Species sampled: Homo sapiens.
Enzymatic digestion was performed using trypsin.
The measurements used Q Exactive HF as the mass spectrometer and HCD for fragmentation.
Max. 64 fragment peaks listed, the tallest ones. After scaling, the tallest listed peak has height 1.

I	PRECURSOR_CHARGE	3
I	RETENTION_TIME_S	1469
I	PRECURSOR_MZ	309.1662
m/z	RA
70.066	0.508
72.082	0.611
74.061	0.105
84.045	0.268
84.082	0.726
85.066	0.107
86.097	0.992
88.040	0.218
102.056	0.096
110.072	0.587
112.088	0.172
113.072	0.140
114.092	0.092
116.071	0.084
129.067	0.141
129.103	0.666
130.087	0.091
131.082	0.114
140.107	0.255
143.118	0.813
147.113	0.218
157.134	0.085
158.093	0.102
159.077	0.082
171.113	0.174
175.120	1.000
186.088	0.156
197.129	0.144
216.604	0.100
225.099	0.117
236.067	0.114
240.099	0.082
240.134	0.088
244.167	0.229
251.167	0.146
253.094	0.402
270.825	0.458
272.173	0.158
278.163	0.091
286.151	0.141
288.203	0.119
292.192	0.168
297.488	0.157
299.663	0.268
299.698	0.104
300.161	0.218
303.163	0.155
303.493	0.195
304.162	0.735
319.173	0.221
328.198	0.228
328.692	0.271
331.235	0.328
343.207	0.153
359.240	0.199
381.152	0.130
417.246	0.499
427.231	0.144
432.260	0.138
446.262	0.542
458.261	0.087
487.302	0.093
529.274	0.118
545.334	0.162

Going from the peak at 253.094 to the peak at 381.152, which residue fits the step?
Gap 128.058: glutamine (Q), residue mass 128.059.

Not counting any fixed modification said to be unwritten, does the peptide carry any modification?
No, nothing to report.

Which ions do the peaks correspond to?
84.045 imm E-18 | 84.082 imm K-17 | 86.097 imm L/I | 88.040 a1 | 102.056 imm E | 110.072 imm H | 112.088 imm R-17 | 158.093 y1-17 | 175.120 y1 | 225.099 a2 | 253.094 b2 | 270.825 y6^3 | 286.151 y2-18 | 303.163 parent-18^3 | 303.493 parent-17^3 | 304.162 y2 | 328.198 y5-18^2 | 328.692 y5-17^2 | 381.152 b3 | 417.246 y3

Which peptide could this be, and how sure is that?
1. DHQKLER, probability 99%